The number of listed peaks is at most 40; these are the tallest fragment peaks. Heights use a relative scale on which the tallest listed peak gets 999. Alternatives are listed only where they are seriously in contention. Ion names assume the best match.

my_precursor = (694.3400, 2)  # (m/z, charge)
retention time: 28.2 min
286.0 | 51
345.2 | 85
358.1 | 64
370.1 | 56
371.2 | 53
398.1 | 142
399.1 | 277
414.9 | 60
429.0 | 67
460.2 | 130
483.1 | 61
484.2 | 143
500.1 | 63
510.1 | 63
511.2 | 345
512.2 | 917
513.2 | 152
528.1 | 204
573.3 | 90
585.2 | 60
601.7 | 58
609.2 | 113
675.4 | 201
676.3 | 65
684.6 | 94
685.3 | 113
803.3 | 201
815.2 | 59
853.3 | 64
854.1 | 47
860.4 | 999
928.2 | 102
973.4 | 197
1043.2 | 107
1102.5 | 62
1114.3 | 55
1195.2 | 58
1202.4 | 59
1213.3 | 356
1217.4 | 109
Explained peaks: [(286.0, "b(3)"), (345.2, "y(3)"), (398.1, "b(4)-NH3"), (460.2, "y(4)"), (500.1, "a(5)"), (510.1, "b(5)-H2O"), (528.1, "b(5)"), (573.3, "y(5)"), (585.2, "b(6)"), (609.2, "y(11)++"), (685.3, "precursor-H2O++"), (803.3, "y(7)"), (815.2, "b(8)"), (860.4, "y(8)"), (973.4, "y(9)"), (1102.5, "y(10)"), (1213.3, "b(12)"), (1217.4, "y(11)")]
Best hit: AVDELGDDLDAVR
Confidence: 99%
Modifications: none
Mass error: +2.0 ppm
Measured neutral mass: 1386.665 Da
Stretches of unproven order: A1-V2, A11-V12

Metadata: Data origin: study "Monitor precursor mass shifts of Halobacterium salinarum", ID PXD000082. The study covers Halobacterium salinarum and Homo sapiens. Sample details: strain: NRC-1; material: gas vesicle-depleted cell lysate; medium: complex Halobacterium medium with trace metals (CM+). Cleavage enzyme: trypsin. Acquisition: CID on LTQ Orbitrap. MS2 resolution: low (0.5 m/z tolerance).